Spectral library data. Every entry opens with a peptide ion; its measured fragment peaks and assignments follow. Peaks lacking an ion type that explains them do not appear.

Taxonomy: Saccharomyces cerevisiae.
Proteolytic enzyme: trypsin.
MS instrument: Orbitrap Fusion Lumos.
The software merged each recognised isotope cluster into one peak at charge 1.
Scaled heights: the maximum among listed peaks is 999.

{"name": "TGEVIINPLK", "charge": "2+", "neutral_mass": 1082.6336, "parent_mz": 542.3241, "peaks": {"697.461": [999, "y6"], "796.529": [719, "y7"], "288.119": [672, "b3"], "584.377": [553, "y5"], "357.250": [520, "y3"], "471.293": [324, "y4"], "982.592": [243, "y9"], "925.571": [210, "y8"], "387.188": [188, "b4"], "359.193": [109, "a4"], "187.071": [98, "internal-GE"], "229.118": [95, "internal-EV"], "201.123": [88, "internal-EV-CO"], "454.266": [87, "y4-NH3"], "325.187": [77, "internal-INP"], "286.140": [76, "internal-GEV"], "270.108": [62, "b3-H2O"], "228.134": [54, "internal-IN"], "500.272": [46, "b5"], "341.218": [45, "internal-IIN"], "907.559": [44, "y8-H2O"], "211.108": [44, "internal-EV-H2O"], "212.103": [44, "internal-NP"], "260.124": [43, "a3"], "213.160": [43, "internal-VI"], "183.149": [39, "internal-PL-CO"], "369.178": [39, "b4-H2O"], "185.165": [37, "internal-VI-CO"], "260.197": [36, "y2"], "438.271": [31, "internal-IINP"], "211.144": [31, "internal-PL"], "482.260": [30, "b5-H2O"], "709.387": [28, "b7-H2O"], "453.282": [28, "y4-H2O"], "399.225": [28, "internal-GEVI"], "533.319": [27, "parent-H2O 2+"], "339.239": [27, "y3-H2O"]}}
Certainty: firm